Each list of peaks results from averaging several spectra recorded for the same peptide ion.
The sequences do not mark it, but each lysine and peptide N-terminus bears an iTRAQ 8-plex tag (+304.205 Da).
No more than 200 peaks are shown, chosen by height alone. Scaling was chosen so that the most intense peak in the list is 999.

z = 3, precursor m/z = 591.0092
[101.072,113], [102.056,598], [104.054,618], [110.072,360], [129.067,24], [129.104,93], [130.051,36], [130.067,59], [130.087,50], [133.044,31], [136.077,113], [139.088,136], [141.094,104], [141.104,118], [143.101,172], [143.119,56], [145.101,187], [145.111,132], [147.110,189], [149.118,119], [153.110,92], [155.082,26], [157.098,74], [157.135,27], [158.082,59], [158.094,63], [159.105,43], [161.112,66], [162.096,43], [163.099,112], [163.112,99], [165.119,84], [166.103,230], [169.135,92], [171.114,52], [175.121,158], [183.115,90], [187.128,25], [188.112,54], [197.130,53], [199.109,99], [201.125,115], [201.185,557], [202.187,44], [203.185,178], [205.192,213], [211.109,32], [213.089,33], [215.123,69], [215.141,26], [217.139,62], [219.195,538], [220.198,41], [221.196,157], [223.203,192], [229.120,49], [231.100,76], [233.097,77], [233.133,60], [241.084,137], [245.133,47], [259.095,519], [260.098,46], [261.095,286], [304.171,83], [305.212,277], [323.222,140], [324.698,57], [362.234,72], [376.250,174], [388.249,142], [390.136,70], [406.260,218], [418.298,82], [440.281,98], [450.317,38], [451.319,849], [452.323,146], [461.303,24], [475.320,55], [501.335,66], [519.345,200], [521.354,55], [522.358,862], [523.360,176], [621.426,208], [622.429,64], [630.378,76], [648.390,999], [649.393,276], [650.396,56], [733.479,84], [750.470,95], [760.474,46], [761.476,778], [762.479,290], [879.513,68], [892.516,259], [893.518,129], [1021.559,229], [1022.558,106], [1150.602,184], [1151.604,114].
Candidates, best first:
#1 TLELMEEVAK (very high)
PTMs: only the fixed ones
Monoisotopic mass: 1770.0058 Da
Explained intensity: 49%
Bond coverage: 9 of 9
Organism: Escherichia coli
Order not fixed by the main ion series: none
Ions assigned: 102.056: imm. E, 104.054: imm. M, 305.212: whole tag, 390.136: internal-MEE, 406.260: b(1), 451.319: y(1), 452.323: y(1) 13C, 501.335: b(2)-H2O, 519.345: b(2), 522.358: y(2), 523.360: y(2) 13C, 621.426: y(3), 622.429: y(3) 13C, 630.378: b(3)-H2O, 648.390: b(3), 649.393: b(3) 13C, 650.396: b(3) 13C2, 733.479: a(4), 750.470: y(4), 761.476: b(4), 762.479: b(4) 13C, 879.513: y(5), 892.516: b(5), 893.518: b(5) 13C, 1021.559: b(6), 1022.558: b(6) 13C, 1150.602: b(7), 1151.604: b(7) 13C

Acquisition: Species of origin: Escherichia coli. The spectra were recorded with HCD fragmentation.